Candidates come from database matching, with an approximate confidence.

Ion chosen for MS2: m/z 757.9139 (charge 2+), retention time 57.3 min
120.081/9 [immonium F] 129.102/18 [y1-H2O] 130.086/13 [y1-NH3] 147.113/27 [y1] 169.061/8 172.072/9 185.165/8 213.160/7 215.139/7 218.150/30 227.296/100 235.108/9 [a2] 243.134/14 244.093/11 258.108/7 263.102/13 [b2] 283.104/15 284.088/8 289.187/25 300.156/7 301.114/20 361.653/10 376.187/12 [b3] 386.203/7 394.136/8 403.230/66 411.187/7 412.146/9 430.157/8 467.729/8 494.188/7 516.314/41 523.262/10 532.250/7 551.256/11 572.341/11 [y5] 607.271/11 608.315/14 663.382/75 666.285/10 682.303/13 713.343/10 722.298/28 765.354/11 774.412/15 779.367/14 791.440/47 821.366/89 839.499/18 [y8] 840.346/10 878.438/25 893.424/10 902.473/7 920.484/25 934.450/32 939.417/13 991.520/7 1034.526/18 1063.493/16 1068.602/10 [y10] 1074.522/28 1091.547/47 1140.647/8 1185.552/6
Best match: DFIATQGPLPNTLK
Assignment confidence: very likely, 90%
Molecular formula: C69H111N17O21 | Monoisotopic mass: 1513.8140 Da | Error: -0.5 ppm | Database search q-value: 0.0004 | Species: Homo sapiens | Observed mass: 1513.813 Da | Residues the ladder does not order: D1-F2, T5-Q6, G7-L9, P10-L13

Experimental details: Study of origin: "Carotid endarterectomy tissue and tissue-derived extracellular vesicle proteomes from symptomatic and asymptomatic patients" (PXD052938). Species sampled: Homo sapiens. The sample was digested using trypsin. Spectra were acquired by HCD fragmentation; the instrument was Orbitrap Exploris 480.